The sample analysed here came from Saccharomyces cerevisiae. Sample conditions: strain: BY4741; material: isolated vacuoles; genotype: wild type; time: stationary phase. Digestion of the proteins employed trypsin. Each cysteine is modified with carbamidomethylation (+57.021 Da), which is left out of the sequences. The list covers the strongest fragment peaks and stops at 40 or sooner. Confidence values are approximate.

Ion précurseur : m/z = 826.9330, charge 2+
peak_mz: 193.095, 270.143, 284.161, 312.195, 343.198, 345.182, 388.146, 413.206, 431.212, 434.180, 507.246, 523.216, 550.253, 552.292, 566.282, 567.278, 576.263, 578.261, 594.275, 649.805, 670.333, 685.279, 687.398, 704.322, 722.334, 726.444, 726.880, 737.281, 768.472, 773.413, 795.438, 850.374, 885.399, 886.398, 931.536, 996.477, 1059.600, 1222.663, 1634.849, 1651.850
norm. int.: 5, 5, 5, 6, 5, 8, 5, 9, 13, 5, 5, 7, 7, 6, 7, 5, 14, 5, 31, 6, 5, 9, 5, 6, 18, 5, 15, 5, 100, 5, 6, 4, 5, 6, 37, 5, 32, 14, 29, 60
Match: SLTEYQYPQLAAIR
ID confidence: 90%
PTMs: none | Formula: C75H117N19O23 | Error: -3.3 ppm | Bond coverage: 5 of 13 | Precursor neutral mass: 1651.851 Da
What each peak is: 284.16 b3-H2O, 413.21 b4-H2O, 431.21 b4, 507.25 int. LTEY, 566.28 a5, 576.26 b5-H2O, 594.28 b5, 704.32 b6-H2O, 722.33 b6, 726.88 y12++, 768.47 y7, 885.40 b7, 886.40 b7 isotope, 931.54 y8, 1059.60 y9, 1222.66 y10